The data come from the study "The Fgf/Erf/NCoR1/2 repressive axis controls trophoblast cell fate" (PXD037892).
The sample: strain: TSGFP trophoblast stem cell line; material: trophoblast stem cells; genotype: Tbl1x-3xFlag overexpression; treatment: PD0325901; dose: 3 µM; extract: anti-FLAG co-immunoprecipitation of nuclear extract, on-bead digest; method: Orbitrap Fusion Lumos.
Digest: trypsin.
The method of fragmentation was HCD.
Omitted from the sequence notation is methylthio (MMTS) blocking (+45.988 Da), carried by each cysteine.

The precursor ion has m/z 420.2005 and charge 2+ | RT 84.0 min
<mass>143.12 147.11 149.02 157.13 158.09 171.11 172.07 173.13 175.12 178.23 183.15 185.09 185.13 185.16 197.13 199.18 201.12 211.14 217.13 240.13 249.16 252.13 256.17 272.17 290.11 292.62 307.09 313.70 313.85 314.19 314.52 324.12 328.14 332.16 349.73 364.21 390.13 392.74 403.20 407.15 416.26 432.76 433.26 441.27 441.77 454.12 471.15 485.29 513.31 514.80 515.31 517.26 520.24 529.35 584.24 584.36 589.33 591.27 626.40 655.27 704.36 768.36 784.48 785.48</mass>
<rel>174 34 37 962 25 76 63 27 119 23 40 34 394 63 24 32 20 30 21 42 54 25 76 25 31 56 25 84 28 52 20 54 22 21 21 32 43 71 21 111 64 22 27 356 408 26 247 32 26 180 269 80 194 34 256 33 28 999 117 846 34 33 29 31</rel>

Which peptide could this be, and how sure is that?
ALAIM[+15.9949]CR [99%]

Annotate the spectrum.
y1 175.12; y2 324.12; y3 471.15; y4 584.24; y4++ 292.62; y5 655.27; y5++ 328.14; y6 768.36; b2 185.13; b3 256.17; y1-NH3 158.09; y2-NH3 307.09; y3-CH4SO 407.15; y3-NH3 454.12; y4-CH4SO 520.24; y5-CH4SO 591.27; y6-CH4SO 704.36; a2 157.13; internal AIM[+15.9949] 332.16